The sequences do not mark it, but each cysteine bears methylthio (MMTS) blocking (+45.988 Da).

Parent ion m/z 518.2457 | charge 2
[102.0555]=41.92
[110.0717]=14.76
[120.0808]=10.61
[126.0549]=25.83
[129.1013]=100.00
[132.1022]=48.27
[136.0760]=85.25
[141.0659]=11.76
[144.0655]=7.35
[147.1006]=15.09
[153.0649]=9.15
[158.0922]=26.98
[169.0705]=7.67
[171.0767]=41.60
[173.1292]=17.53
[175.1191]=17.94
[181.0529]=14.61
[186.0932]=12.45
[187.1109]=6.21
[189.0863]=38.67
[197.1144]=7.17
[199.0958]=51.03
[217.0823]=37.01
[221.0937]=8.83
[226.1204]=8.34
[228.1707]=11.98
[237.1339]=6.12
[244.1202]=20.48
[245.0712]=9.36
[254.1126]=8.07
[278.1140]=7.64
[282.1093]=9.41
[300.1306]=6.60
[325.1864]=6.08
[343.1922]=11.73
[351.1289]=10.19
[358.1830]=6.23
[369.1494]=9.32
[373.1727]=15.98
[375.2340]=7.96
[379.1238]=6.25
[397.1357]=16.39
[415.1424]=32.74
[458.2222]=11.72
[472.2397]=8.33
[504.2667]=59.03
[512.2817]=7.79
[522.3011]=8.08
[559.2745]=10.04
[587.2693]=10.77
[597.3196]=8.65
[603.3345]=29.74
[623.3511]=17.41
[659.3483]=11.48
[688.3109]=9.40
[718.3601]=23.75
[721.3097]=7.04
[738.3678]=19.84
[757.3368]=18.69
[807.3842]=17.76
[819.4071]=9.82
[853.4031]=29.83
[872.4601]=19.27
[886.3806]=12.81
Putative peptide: ESTDVKDEL
Estimated probability: 99%
Mods: none
Monoisotopic mass: 1034.4768 Da
Intensity explained: 34%
Backbone bonds with an ion: 5 of 8
Order not fixed by the main ion series: E1-S2, K6-E8
Fragment assignments:
[102.0555]=41.92 a1
[110.0717]=14.76 none
[120.0808]=10.61 none
[126.0549]=25.83 none
[129.1013]=100.00 none
[132.1022]=48.27 y1
[136.0760]=85.25 none
[141.0659]=11.76 none
[144.0655]=7.35 none
[147.1006]=15.09 none
[153.0649]=9.15 none
[158.0922]=26.98 none
[169.0705]=7.67 none
[171.0767]=41.60 none
[173.1292]=17.53 none
[175.1191]=17.94 none
[181.0529]=14.61 none
[186.0932]=12.45 none
[187.1109]=6.21 none
[189.0863]=38.67 a2
[197.1144]=7.17 none
[199.0958]=51.03 none
[217.0823]=37.01 b2
[221.0937]=8.83 none
[226.1204]=8.34 none
[228.1707]=11.98 none
[237.1339]=6.12 none
[244.1202]=20.48 y4-17^2
[245.0712]=9.36 none
[254.1126]=8.07 none
[278.1140]=7.64 none
[282.1093]=9.41 none
[300.1306]=6.60 none
[325.1864]=6.08 none
[343.1922]=11.73 none
[351.1289]=10.19 none
[358.1830]=6.23 none
[369.1494]=9.32 none
[373.1727]=15.98 internal-KDE
[375.2340]=7.96 none
[379.1238]=6.25 none
[397.1357]=16.39 none
[415.1424]=32.74 b4-18
[458.2222]=11.72 internal-DVKD
[472.2397]=8.33 internal-VKDE
[504.2667]=59.03 y4
[512.2817]=7.79 none
[522.3011]=8.08 none
[559.2745]=10.04 none
[587.2693]=10.77 none
[597.3196]=8.65 none
[603.3345]=29.74 y5
[623.3511]=17.41 none
[659.3483]=11.48 none
[688.3109]=9.40 none
[718.3601]=23.75 y6
[721.3097]=7.04 none
[738.3678]=19.84 none
[757.3368]=18.69 b7-18
[807.3842]=17.76 none
[819.4071]=9.82 y7
[853.4031]=29.83 none
[872.4601]=19.27 none
[886.3806]=12.81 b8-18

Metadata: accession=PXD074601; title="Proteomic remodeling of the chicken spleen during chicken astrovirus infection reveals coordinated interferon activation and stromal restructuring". The specimen is from Gallus gallus. Recorded for this sample: strain: specific-pathogen-free White Leghorn; material: spleen; time: 4 days post-infection. The protease here was trypsin. The peptides were measured on Q Exactive.